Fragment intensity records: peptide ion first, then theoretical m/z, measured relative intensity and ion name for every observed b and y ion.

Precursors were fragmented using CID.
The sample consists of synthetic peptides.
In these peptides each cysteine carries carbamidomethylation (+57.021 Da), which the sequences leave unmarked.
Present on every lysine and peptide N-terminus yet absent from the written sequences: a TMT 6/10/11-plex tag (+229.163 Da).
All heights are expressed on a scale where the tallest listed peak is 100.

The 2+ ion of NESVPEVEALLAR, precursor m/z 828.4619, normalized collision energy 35
{344.213, 10} b1
{359.240, 2} y3
{472.324, 16} y4
{473.256, 27} b2
{499.287, 2} y9^2+
{543.361, 26} y5
{560.288, 37} b3
{656.859, 2} y12^2+
{659.356, 65} b4
{672.404, 5} y6
{756.409, 2} b5
{771.472, 26} y7
{885.452, 23} b6
{900.515, 2} y8
{984.520, 6} b7
{997.568, 100} y9
{1096.636, 12} y10
{1113.562, 12} b8
{1183.668, 32} y11
{1184.600, 60} b9
{1297.684, 9} b10
{1312.711, 11} y12
{1410.768, 5} b11
{1481.805, 10} b12

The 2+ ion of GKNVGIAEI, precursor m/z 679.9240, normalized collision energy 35
{429.284, 10} b4^2+
{457.795, 31} b5^2+
{514.337, 36} b6^2+
{549.855, 37} b7^2+
{601.356, 6} y6
{614.377, 100} b8^2+
{644.450, 1} b2
{758.492, 3} b3
{857.561, 3} b4
{914.582, 3} b5
{1027.666, 3} b6
{1072.656, 1} y8
{1098.703, 2} b7

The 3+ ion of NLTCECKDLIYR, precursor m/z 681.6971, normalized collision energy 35
{338.182, 4} y2
{344.213, 8} b1
{451.266, 3} y3
{457.297, 7} b2
{518.821, 2} y6^2+
{558.345, 6} b3
{564.350, 70} y4
{598.837, 23} y7^2+
{663.358, 6} y8^2+
{718.376, 5} b4
{740.370, 100} b8^2+
{743.373, 5} y9^2+
{793.897, 7} y10^2+
{796.912, 22} b9^2+
{847.418, 9} b5
{850.439, 15} y11^2+
{853.455, 50} b10^2+
{934.986, 28} b11^2+
{1007.449, 1} b6
{1325.708, 2} y8